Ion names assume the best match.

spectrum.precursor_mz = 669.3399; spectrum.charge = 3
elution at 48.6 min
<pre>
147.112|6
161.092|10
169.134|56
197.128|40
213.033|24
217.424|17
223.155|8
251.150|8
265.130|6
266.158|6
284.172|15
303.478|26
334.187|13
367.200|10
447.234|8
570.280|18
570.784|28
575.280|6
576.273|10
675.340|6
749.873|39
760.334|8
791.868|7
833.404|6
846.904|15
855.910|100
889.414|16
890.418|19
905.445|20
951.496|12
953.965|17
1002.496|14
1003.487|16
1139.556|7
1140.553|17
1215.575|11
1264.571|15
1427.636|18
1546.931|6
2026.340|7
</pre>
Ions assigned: y1 +K = 147.112; y2 +H = 284.172; y3 +Y = 447.234; y4 +E = 576.273; y5 +V = 675.340; y7 +YL = 951.496; y11++ = 749.873; y13++ +PD = 855.910; y14++ +V = 905.445; y15++ +P = 953.965; b2 +VP = 197.128; y2-H2O = 266.158; y13-H2O++ = 846.904; a2 = 169.134
Assignment: VPVPDERFDYLVEYHK (confidence 99%)
Chemical formula: C94H136N22O27; Theoretical neutral mass: 2004.9945 Da; Error: +1.7 ppm; Share of listed intensity explained: 51%; Bond coverage: 10 of 15; Precursor neutral mass: 2004.998 Da

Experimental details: The origin of the sample is Drosophila melanogaster. The sample: material: cultured cells; medium: Schneider's Drosophila medium; time: 48 h. Proteins were digested with trypsin. The spectra come from Q Exactive HF, and fragmentation was by HCD.